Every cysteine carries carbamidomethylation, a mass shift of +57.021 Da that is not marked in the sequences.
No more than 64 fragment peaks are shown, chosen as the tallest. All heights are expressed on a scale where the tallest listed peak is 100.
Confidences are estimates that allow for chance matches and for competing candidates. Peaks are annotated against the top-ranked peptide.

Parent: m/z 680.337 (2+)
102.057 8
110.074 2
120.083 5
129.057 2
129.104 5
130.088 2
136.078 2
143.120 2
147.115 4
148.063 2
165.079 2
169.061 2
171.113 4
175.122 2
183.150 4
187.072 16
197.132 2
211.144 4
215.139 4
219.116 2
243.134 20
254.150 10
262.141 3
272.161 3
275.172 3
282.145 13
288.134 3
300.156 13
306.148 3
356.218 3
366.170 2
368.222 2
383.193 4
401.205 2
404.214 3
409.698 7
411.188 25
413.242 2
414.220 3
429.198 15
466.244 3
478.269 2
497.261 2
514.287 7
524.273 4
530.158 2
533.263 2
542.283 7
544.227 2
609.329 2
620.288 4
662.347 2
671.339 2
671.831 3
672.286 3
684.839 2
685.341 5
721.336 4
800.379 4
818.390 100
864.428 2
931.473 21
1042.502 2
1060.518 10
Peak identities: y1 +K = 147.12, y2 +Q = 275.17, y3 +E = 404.21, y4 +E = 533.26, y5 +S = 620.29, y6 +T = 721.34, y7 +P = 818.39, y7 2+ = 409.70, y8 +L = 931.47, y8 2+ = 466.24, y9 +E = 1060.52, b2 +EG = 187.07, b3 +L = 300.16, b4 +E = 429.20, b5 +L = 542.28, y1-NH3 = 130.09, y7-H2O = 800.38, y9-H2O = 1042.50, b2-H2O = 169.06, b3-H2O = 282.15, b4-H2O = 411.19, b5-H2O = 524.27, a3 = 272.16, a4 = 401.21, a5 = 514.29, GL internal = 171.11, LP-CO internal = 183.15, LP internal = 211.14, LE-CO internal = 215.14, LE internal = 243.13, LEL internal = 356.22, GLEL internal = 413.24, PTSEE internal = 544.23, PTSEEQ internal = 672.29
Best match: EGLELPTSEEQK (confidence 0.99)
PTMs: none; Elemental formula: C57H94N14O24; Bond coverage: 10 of 11; Protein's organism: Pristionchus pacificus

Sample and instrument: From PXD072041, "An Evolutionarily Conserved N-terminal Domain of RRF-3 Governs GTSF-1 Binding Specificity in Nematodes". Organisms in this study: Caenorhabditis briggsae and Pristionchus pacificus. Conditions of this sample: material: whole animals (gravid adults); genotype: wild type; treatment: IgG control (rabbit IgG); time: adult; extract: immunoprecipitation. Enzymatic digestion was performed using trypsin. Instrument and fragmentation method: Q Exactive Plus, HCD.